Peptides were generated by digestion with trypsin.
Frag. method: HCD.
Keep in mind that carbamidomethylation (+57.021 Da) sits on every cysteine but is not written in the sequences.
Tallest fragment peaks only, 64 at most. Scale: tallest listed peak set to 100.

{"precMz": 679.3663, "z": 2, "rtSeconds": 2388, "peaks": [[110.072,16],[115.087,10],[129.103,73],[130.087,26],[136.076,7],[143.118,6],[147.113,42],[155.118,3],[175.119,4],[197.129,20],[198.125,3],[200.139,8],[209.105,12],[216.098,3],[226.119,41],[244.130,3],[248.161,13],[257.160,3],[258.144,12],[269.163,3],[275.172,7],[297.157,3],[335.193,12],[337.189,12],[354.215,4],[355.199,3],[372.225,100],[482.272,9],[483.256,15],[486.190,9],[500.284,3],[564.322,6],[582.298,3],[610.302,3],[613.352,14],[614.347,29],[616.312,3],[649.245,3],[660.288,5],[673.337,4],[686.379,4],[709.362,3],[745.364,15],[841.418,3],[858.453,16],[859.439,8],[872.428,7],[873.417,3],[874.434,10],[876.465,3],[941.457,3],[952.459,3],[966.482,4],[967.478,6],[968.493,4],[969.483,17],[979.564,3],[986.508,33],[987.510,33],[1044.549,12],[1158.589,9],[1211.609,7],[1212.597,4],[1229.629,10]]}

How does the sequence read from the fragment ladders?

The 2+ precursor ion, m/z 679.3663, has neutral mass 1356.718 Da.

y ions read from the C-terminal end; the starting point is water plus a proton (19.018):
y1 147.113: +128.095 = K
y2 275.172: +128.059 = Q
y3 372.225: +97.053 = P
y4 500.284: +128.059 = Q
y 1044.549: +544.265 = residues not identified by this step
y 1158.589: +114.040 = N
y 1229.629: +71.040 = A
Gap between the last y ion and the whole peptide (MH+): 128.10 = K

b fragments, read from the N-terminus, starting with one proton (1.007):
b2 200.139: +199.132 = a gap that could be A + K
b 582.298: +382.159 = residues not identified by this step
b 745.364: +163.066 = Y
b 858.453: +113.089 = L/I
b 986.508: +128.055 = Q
b 1211.609: +225.101 = a gap that could be P + Q
End of the b ladder to MH+ - H2O: 128.11 = K

b 582.298 plus y 1044.549 differs from the neutral mass plus two protons by 268.11 = a gap that could be H + M

Putting the steps together: KAN(268.11 Da)YLQPQK. This is not a full sequence. Any L could be I.

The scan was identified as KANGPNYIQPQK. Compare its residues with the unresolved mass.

268.11: GPN, 268.117 by calculation
Its calculated mass is 1356.715 Da, and the precursor gives 1356.718.

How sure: 0.99
Ions assigned: 372.225 y3 | 129.103 y1-H2O | 147.113 y1 | 226.119 internal QP | 987.510 b9+i | 986.508 b9 | 130.087 y1-NH3 | 969.483 b9-NH3 | 858.453 b8 | 483.256 y4-NH3 | 745.364 b7 | 1044.549 y9 | 258.144 y2-NH3 | 1229.629 y11 | 482.272 y4-H2O | 1158.589 y10 | 200.139 b2 | 136.076 immonium Y | 275.172 y2 | 1211.609 b11 | 968.493 b9-H2O | 1212.597 y11-NH3 | 354.215 y3-H2O | 198.125 internal QP-CO | 257.160 y2-H2O | 355.199 y3-NH3 | 841.418 b8-NH3 | 297.157 b3-NH3 | 500.284 y4 | 616.312 internal PNYIQ | 582.298 b6